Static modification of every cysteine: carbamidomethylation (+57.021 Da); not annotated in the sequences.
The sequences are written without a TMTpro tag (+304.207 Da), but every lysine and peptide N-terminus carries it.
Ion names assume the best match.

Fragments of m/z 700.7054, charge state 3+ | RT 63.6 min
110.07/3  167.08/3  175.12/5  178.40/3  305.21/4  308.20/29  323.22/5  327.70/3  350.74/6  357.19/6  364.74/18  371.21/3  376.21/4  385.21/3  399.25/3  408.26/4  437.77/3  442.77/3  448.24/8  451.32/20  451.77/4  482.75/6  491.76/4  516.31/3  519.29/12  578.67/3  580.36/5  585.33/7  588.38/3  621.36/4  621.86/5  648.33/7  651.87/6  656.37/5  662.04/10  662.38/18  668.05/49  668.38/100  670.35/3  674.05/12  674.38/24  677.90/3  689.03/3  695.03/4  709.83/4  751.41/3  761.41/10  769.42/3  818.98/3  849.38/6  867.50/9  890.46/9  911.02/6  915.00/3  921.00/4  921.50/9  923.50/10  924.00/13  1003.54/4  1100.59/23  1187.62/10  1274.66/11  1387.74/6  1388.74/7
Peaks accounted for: [(668.38, "precursor-H3PO4(3+) 13C"), (668.05, "precursor-H3PO4(3+)"), (308.20, "b3-H3PO4(2+)"), (1100.59, "y10"), (364.74, "b4-H3PO4(2+)"), (519.29, "y5"), (1274.66, "y12"), (761.41, "y7"), (1187.62, "y11"), (890.46, "y8"), (448.24, "b5-H2O(2+)"), (1388.74, "y13 13C"), (648.33, "y6"), (1387.74, "y13"), (357.19, "b3(2+)"), (621.86, "b9-H3PO4(2+) 13C"), (175.12, "y1"), (695.03, "precursor-NH3(3+)"), (621.36, "b9-H3PO4(2+)"), (1003.54, "y9"), (408.26, "b5-H3PO4(2+)"), (491.76, "b6-H2O(2+)"), (451.77, "b6-H3PO4(2+)"), (305.21, "cleaved tag"), (670.35, "b9(2+)"), (385.21, "ISSP internal"), (677.90, "b10-H3PO4(2+)")]
Candidate sequences: {"RAT[Phospho]ISSPLELEGTVSR": 0.99}
Modifications: phosphorylation on T3
Elemental formula: C80[13C]7H152N23[15N]2O32P
Calculated mass: 2099.0948 Da
Error: -0.2 ppm
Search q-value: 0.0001
From protein: BLOC-1-related complex subunit 6 (BORCS6, Q96GS4)
Species: Homo sapiens
Residues whose order the peaks leave open: R1-T3, G12-S15

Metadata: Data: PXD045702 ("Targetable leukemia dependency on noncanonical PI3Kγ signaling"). This sample is of Homo sapiens origin. Sample conditions: extract: phosphopeptide enrichment (Fe-NTA). Proteolysis: trypsin. The measurements used Orbitrap Fusion Lumos as the mass spectrometer and HCD for fragmentation.